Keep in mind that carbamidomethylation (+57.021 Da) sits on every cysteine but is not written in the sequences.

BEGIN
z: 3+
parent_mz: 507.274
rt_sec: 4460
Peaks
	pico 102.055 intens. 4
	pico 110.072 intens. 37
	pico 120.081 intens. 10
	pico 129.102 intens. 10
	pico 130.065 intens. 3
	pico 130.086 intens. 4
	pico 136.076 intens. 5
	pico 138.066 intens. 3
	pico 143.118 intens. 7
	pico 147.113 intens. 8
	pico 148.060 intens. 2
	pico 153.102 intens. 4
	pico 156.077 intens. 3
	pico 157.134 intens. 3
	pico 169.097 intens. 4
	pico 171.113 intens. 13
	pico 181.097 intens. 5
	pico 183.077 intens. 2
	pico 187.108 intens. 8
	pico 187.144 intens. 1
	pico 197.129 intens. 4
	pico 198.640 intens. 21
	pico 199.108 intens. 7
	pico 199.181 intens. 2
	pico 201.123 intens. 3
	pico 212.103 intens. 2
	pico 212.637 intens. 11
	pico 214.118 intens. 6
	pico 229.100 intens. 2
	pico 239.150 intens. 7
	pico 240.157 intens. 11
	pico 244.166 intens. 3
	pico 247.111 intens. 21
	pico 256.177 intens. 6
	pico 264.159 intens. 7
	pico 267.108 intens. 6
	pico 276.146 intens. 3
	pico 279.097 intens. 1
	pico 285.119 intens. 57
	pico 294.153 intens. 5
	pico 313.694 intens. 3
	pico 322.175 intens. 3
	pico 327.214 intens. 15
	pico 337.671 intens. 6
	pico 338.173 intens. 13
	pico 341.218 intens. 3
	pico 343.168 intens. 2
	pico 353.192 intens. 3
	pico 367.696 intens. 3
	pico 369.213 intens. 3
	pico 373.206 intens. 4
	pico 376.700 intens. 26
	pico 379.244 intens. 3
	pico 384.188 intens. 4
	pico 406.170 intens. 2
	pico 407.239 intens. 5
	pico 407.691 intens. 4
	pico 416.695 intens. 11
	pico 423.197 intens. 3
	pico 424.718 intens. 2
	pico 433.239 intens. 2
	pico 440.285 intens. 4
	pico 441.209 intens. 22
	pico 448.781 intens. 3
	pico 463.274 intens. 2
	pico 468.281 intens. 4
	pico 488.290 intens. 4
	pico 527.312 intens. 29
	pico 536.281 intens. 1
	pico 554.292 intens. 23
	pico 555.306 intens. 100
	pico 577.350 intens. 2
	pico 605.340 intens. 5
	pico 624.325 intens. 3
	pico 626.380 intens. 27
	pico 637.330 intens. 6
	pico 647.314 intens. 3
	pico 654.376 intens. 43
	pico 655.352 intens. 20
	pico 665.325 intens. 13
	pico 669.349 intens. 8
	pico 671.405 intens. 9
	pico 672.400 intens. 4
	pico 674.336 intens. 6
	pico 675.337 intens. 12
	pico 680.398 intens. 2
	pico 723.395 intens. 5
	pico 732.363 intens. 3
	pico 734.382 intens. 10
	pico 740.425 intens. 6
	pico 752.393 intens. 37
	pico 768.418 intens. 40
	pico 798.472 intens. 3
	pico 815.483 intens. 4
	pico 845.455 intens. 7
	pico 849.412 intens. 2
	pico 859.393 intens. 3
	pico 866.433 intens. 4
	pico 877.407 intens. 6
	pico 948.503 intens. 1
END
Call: VRAPMVNPTLGVHE, probability 99%
Modified residues: none
Monoisotopic mass: 1518.7977 Da
Backbone bonds with an ion: 12 of 13
Source protein: NAD(P) transhydrogenase, mitochondrial (NNT, Q13423)
Protein's organism: Homo sapiens
Precursor neutral mass: 1518.800 Da
Peak identities:
148.060: y1
285.119: y2
384.188: y3
441.209: y4
554.292: y5
752.393: y7
376.700: y7²⁺
866.433: y8
256.177: b2
327.214: b3
212.637: b4²⁺
555.306: b5
654.376: b6
768.418: b7
433.239: b8²⁺
267.108: y2-H2O
423.197: y4-H2O
212.103: y4-H2O²⁺
536.281: y5-H2O
637.330: y6-H2O
734.382: y7-H2O
367.696: y7-H2O²⁺
849.412: y8-NH3
239.150: b2-NH3
120.081: b2-NH3²⁺
407.239: b4-NH3
948.503: b9-H2O
527.312: a5
626.380: a6
740.425: a7
143.118: LG-CO internal
169.097: AP internal
171.113: LG internal
181.097: PT-H2O internal
199.108: PT internal
214.118: VN internal
229.100: PM internal
369.213: PTLG internal
468.281: PTLGV internal
605.340: PTLGVH internal
102.055: immonium E
110.072: immonium H

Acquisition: Organism: Homo sapiens. Tandem mass spectra were obtained by HCD.